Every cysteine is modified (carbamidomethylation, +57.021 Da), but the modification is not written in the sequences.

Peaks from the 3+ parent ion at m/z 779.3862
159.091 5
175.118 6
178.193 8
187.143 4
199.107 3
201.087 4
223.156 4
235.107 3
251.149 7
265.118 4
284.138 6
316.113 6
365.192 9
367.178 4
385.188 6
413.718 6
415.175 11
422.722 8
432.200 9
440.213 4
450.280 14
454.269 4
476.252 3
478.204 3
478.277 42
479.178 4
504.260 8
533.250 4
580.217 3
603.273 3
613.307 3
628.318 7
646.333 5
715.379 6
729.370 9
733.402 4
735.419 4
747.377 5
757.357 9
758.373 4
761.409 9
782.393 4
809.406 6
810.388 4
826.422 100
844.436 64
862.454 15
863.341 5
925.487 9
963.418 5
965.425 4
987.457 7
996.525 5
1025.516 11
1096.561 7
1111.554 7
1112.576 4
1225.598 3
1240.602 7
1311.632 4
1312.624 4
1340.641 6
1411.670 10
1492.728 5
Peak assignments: y7+ at 826.422, b8-H2O+ at 844.436, b5+ at 478.277, b8+ at 862.454, a5+ at 450.280, y3-NH3+ at 415.175, b9+ at 1025.516, b13+ at 1411.670, b7+ at 761.409, b4+ at 365.192, y6+ at 729.370, y3+ at 432.200, y8+ at 925.487, b8-H2O++ at 422.722, b9-H2O++ at 504.260, b10+ at 1096.561, b2+ at 251.149, y5-H2O+ at 628.318, y11+ at 1240.602, y10+ at 1111.554, AED internal at 316.113, b12+ at 1340.641, PW internal at 284.138, PWT internal at 385.188, y7-NH3+ at 809.406, y1+ at 175.118, y7++ at 413.718, y9+ at 996.525, b14-H2O+ at 1492.728, y5+ at 646.333, imm. W at 159.091, AE internal at 201.087, a12+ at 1312.624, YAED internal at 479.178, y4+ at 533.250, TY internal at 265.118, y12+ at 1311.632, PWT-H2O internal at 367.178, a2+ at 223.156, b11++ at 613.307, YA internal at 235.107, TP internal at 199.107, b11+ at 1225.598
Match: HLGGIPWTYAEDAVPT[Dehydrated]LTPCR
P(correct): 85%
Modifications: dehydration on T16 | Molecular formula: C106H158N28O30S | Precursor error: -2.2 ppm | Bonds covered: 16 of 20 | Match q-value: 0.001 | Protein's organism: Homo sapiens | Observed mass: 2335.137 Da

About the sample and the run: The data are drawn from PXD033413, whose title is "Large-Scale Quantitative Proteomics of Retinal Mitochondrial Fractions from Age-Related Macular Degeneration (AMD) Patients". The biological material was derived from Homo sapiens. Experimental condition: material: retinal pigment epithelium, organelle-enriched fraction; clinical group: early AMD (Minnesota Grading System stage 2). The digest was prepared with trypsin. Instrument: Orbitrap Fusion Lumos.